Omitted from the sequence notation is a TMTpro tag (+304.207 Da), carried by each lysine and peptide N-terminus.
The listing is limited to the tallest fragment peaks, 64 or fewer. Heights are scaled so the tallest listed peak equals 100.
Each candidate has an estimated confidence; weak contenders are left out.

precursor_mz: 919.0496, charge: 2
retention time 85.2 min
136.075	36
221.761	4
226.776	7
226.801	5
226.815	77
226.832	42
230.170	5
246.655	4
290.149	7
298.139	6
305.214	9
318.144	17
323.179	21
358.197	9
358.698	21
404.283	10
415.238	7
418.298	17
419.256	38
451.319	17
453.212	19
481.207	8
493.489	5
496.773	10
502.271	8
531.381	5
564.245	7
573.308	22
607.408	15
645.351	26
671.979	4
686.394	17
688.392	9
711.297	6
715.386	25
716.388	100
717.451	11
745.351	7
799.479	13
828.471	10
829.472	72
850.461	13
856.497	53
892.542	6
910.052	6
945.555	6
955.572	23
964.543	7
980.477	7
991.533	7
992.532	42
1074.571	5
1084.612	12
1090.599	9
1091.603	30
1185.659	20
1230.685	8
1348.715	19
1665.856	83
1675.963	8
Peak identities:
y1 +K	451.32
y3 +GV	607.41
y6 +GLD	892.54
b1 +L	418.30
b2 +L	531.38
b4 +AD	717.45
b6 +VE	945.56
b9 +GLD	1230.69
y10-NH3^2	645.35
tag ion	305.21
Suggested sequence: LLADVEGLDGVK (90%)
Modifications: only the fixed ones
Chemical formula: C70[13C]14H143N15[15N]4O25
Calculated monoisotopic mass: 1836.0854 Da
Mass error: -0.4 ppm
Share of listed intensity explained: 11%
From protein: Uncharacterized protein (Bd1668, Q6MMG3)
Likely interfering peptide: NPEAIYVPGYYTEVGLIAQQAR, charge 3, m/z 919.49; its peaks: y4 502.27, y5 573.31, y6 686.39, b4 716.39, y7 799.48, b5 829.47, y8 856.50, y9 955.57, b6 992.53, y10 1084.61, b7 1091.60, y11 1185.66, y12 1348.72, y15 1665.86

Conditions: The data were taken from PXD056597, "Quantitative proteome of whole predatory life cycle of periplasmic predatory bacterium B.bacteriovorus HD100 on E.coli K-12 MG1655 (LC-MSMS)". The sample was sourced from Bdellovibrio bacteriovorus HD100. The study measures the proteome of the predatory bacterium Bdellovibrio bacteriovorus HD100 across its whole predatory life cycle on Escherichia coli K-12 MG1655 prey, sampling from 15 min to 7 h after mixing, plus attack-phase predator and prey-only controls. Each biological replicate (five in total) was TMTpro 18-plex labelled with a pooled reference, then fractionated at high pH before LC-MS/MS. The protein sample was treated with trypsin for digestion. MS used: Orbitrap Fusion Lumos.